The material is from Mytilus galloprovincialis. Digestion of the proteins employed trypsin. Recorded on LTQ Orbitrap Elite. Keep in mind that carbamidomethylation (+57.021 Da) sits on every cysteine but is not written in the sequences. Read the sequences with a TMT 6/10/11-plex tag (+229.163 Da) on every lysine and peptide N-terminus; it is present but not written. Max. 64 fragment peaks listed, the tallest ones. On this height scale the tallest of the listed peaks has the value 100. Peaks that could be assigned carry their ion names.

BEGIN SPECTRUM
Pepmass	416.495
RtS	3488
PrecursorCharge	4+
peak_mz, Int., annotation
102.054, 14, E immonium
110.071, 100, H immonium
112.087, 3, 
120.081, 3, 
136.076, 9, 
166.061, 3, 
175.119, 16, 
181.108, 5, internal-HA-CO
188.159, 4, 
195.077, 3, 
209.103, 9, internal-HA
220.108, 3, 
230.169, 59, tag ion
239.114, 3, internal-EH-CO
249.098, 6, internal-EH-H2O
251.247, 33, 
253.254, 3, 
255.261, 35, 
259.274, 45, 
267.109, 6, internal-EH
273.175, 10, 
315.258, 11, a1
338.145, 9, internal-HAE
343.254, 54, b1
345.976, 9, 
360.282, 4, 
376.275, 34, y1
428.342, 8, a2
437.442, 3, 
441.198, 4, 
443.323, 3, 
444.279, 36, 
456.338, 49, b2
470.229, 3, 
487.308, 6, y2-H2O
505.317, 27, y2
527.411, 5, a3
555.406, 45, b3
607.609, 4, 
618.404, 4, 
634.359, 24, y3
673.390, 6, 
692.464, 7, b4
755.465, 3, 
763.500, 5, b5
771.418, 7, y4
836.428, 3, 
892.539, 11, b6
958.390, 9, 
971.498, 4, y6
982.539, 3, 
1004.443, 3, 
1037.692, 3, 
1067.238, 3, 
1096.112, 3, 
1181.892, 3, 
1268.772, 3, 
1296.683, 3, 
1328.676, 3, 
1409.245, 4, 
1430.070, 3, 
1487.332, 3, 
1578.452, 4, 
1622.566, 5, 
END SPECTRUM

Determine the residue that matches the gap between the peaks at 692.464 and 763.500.
It works out to 71.036, which fits alanine (A) (residue mass 71.037).

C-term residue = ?
Lysine (K)

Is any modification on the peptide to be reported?
None.

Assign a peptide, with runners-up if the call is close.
{"LIVHAEHEEK": 0.99}

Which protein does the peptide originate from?
SHSP domain-containing protein (MGAL_10B075222, A0A8B6DTY9), residues 242 to 251.

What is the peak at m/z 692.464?
It is b4 at m/z 692.464: the first 4 residues (LIVH), charge 1+.

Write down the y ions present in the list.
y1, y2, y3, y4 and y6.

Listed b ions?
b1, b2, b3, b4, b5 and b6.